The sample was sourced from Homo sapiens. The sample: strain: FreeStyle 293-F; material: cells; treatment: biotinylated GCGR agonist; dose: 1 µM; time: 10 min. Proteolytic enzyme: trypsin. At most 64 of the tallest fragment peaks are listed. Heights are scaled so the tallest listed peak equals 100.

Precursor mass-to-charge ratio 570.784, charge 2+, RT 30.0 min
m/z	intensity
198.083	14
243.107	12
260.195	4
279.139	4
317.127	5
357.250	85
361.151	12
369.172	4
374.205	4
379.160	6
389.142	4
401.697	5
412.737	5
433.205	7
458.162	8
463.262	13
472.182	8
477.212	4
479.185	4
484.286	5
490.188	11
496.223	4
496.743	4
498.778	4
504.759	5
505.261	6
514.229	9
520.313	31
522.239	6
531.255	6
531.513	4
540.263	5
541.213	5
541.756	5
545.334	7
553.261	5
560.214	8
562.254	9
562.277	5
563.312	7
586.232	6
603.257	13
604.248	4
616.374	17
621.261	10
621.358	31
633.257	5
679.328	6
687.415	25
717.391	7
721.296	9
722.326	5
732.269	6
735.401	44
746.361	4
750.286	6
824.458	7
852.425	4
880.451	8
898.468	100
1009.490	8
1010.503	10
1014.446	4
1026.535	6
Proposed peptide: [Carbamidomethyl]-GQYNTYPIK (85%)
PTMs: carbamidomethylation on the N-terminus; Calculated monoisotopic mass: 1139.5611 Da; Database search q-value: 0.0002; Protein match: Protein transport protein Sec61 subunit alpha isoform 1 (SEC61A1, P61619); Species: Homo sapiens; Neutral mass: 1139.553 Da
Fragment assignments: 243.107 -> b2, 260.195 -> y2, 357.250 -> y3, 361.151 -> int YNT-H2O, 374.205 -> int YPI, 379.160 -> int YNT, 389.142 -> b3-NH3, 504.759 -> y8-H2O++, 505.261 -> y8-NH3++, 520.313 -> y4, 562.277 -> parent-NH3++, 603.257 -> b5-H2O, 621.261 -> b5, 621.358 -> y5, 717.391 -> y6-H2O, 735.401 -> y6, 880.451 -> y7-H2O, 898.468 -> y7, 1009.490 -> y8-NH3, 1026.535 -> y8